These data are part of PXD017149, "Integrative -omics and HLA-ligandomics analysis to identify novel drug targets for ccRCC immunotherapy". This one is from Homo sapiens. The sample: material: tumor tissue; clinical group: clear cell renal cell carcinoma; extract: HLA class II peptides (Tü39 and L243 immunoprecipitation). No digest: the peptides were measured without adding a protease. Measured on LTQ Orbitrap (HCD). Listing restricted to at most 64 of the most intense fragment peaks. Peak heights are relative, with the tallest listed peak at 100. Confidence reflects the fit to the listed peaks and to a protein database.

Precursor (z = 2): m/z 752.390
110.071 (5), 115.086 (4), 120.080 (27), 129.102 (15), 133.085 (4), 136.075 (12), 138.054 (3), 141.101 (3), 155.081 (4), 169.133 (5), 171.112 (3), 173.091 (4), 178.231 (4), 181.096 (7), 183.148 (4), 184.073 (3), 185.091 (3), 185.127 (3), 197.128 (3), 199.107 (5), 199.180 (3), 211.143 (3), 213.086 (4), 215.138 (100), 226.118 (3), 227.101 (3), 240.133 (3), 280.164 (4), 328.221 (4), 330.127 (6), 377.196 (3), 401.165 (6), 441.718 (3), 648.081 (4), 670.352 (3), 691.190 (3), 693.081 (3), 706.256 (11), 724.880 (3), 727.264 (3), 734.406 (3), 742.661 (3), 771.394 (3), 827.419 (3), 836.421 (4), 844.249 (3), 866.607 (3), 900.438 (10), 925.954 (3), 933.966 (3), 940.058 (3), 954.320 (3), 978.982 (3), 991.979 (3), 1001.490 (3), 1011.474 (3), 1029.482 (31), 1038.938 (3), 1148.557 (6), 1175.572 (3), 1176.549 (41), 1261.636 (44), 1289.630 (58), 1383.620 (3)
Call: ERAELATEEFLPV 99%
Mods: none
Explained intensity: 67%
Protein match: 26S proteasome non-ATPase regulatory subunit 2 (PSMD2, Q13200)
Stretches of unproven order: E1-A6, P12-V13
Fragment annotation: imm. F = 120.080, int. AT-H2O = 155.081, int. AT = 173.091, int. LP-CO = 183.148, int. LA = 185.127, y2-H2O = 197.128, int. LP = 211.143, y2 = 215.138, y3 = 328.221, b7-H2O 2+ = 377.196, b8-H2O 2+ = 441.718, b6 = 670.352, b7 = 771.394, b8 = 900.438, a9 = 1001.490, b9-H2O = 1011.474, b9 = 1029.482, a10 = 1148.557, b10 = 1176.549, a11 = 1261.636, b11 = 1289.630